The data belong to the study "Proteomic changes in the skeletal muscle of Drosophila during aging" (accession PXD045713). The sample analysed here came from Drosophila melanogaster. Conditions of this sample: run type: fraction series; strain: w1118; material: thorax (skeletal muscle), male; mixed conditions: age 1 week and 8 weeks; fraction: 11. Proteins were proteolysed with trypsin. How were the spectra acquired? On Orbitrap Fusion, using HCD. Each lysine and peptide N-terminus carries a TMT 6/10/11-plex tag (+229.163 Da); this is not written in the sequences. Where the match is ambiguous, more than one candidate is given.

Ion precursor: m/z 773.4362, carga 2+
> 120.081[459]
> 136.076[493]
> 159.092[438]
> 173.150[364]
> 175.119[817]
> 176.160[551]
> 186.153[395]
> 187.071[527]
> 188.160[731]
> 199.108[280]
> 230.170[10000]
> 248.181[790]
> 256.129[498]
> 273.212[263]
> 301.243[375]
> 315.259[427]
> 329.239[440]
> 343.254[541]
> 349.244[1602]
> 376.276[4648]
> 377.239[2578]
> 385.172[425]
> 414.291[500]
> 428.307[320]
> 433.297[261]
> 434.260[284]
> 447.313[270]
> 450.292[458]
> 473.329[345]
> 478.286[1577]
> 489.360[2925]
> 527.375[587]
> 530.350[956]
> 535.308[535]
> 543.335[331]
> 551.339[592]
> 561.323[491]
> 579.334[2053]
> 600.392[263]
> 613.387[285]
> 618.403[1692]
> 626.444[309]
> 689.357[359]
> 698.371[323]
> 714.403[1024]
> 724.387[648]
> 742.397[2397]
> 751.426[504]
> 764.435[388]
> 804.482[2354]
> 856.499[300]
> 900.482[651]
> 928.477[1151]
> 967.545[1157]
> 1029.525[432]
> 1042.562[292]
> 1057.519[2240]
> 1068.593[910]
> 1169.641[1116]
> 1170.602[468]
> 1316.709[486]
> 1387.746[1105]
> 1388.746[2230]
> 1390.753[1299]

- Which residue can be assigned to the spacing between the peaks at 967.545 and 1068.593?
  gap=101.048; residue=threonine (T); residue mass=101.048

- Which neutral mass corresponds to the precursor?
  1544.858 Da. Working: subtract the proton mass 1.00728 from the m/z, then multiply by 2.

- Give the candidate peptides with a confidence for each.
  FTTYWELK - very strong, 99%

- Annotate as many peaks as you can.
  y1 376.28
y2 489.36
y3 618.40
y4 804.48
y5 967.55
y6 1068.59
y7 1169.64
b1 377.24
b2 478.29
b3 579.33
b4 742.40
b5 928.48
b6 1057.52
b7 1170.60
y3-H2O 600.39
b3-H2O 561.32
b4-H2O 724.39
a1 349.24
a2 450.29
a3 551.34
a4 714.40
a5 900.48
a6 1029.53
p-H2O++ 764.44
imm F 120.08
imm Y 136.08
imm W 159.09
tag ion 230.17

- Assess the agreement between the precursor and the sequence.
  Computed m/z 773.4395, giving -4.3 ppm error.

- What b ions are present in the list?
  b1, b2, b3, b4, b5, b6 and b7.

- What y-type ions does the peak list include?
  y1, y2, y3, y4, y5, y6 and y7.

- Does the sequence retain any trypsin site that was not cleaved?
  None present.